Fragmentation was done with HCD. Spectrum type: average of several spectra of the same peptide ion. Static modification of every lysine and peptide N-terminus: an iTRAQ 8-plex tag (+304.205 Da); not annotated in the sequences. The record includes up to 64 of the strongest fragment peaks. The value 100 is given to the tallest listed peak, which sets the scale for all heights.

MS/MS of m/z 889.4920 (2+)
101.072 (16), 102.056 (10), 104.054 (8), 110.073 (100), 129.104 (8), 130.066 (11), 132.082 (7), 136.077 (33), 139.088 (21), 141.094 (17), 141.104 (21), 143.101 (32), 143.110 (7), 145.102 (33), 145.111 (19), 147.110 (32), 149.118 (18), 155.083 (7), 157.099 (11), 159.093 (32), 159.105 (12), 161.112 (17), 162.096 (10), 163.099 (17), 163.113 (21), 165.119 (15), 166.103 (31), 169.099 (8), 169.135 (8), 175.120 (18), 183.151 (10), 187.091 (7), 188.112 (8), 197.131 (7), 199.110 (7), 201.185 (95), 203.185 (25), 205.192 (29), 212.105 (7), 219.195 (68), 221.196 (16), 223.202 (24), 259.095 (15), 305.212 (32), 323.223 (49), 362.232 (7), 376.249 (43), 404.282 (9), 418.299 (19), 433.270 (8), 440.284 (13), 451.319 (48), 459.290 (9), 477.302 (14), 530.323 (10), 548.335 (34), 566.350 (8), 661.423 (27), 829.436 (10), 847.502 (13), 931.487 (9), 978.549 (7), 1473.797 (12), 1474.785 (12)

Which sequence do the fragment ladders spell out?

Neutral precursor mass: 1776.969 Da, from m/z 889.4920 at charge 2+.

Start at 19.018 (water plus a proton) and follow the y series from the C-terminus:
y1 451.319: +432.301 = K(+304.21)
y2 566.350: +115.031 = D
y? 931.487: +365.137 = residues left unassigned
Taking the last y ion from MH+ leaves 846.49 = residues left unassigned

b series, N-terminal residue first, counted from a proton (1.007):
b1 376.249: +375.242 = A with the terminal +304.21
b2 477.302: +101.053 = T
b3 548.335: +71.033 = A
b4 661.423: +113.088 = L/I
b5 847.502: +186.079 = W
b6 978.549: +131.047 = M

Given the precursor mass, the b ion at 978.549 and the y ion at 566.350 break bonds that are 234.08 apart: a gap that may be A + Y, or F + S, or M(+15.99) + S (this step gives no order)

Combined: ATALWM<gap 234.08>DK. These steps give only the mass of each gap. Leu and Ile weigh the same, so both are written L.

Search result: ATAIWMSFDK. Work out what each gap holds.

Gap 234.08 -> SF (234.100)
The whole peptide comes to 1776.969 Da, against 1776.969 measured.

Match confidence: 0.99
Marked peaks: imm. M (104.054); imm. W (159.093); tag ion (305.212); b1 (376.249); y1 (451.319); b2-H2O (459.290); b2 (477.302); b3-H2O (530.323); b3 (548.335); y2 (566.350); b4 (661.423); b5 (847.502); y5 (931.487); b6 (978.549)